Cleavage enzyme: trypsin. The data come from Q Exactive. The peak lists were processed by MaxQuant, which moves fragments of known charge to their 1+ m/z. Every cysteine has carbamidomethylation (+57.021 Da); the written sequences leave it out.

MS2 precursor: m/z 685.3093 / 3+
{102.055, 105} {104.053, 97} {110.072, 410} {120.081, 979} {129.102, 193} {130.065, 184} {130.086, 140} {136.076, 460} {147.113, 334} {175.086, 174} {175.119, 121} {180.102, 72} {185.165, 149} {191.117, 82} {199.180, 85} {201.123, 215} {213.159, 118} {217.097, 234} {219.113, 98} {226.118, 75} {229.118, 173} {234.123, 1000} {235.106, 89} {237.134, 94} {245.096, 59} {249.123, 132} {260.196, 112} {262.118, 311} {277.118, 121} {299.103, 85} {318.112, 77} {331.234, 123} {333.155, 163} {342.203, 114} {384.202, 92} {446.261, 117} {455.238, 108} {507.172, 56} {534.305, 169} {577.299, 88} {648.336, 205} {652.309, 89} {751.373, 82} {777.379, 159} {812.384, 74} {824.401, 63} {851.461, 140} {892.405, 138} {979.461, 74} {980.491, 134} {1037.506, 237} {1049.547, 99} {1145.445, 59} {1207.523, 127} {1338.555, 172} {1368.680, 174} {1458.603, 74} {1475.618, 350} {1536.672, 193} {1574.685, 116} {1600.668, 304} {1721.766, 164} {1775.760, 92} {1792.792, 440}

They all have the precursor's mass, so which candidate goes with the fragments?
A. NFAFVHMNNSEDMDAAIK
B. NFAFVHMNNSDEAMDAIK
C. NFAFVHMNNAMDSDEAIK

(B)
In terms of matched b and y ions, the counts are 13 for A, 16 for B and 11 for C.

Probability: 0.99
What each peak is: y1 147.113; y2 260.196; y3 331.234; y4 446.261; y5 577.299; y6 648.336; y7 777.379; y8 892.405; y11 1207.523; y12 1338.555; y13 1475.618; y14 1574.685; y15 1721.766; y16 1792.792; b2 262.118; b3 333.155; y1-18 129.102; y1-17 130.086; y13-17 1458.603; y16-17 1775.760; a2 234.123; FA-28 internal 191.117; FA internal 219.113; VH internal 237.134; AMD internal 318.112; FVH internal 384.202; AFVH internal 455.238; E immonium 102.055; M immonium 104.053; H immonium 110.072; F immonium 120.081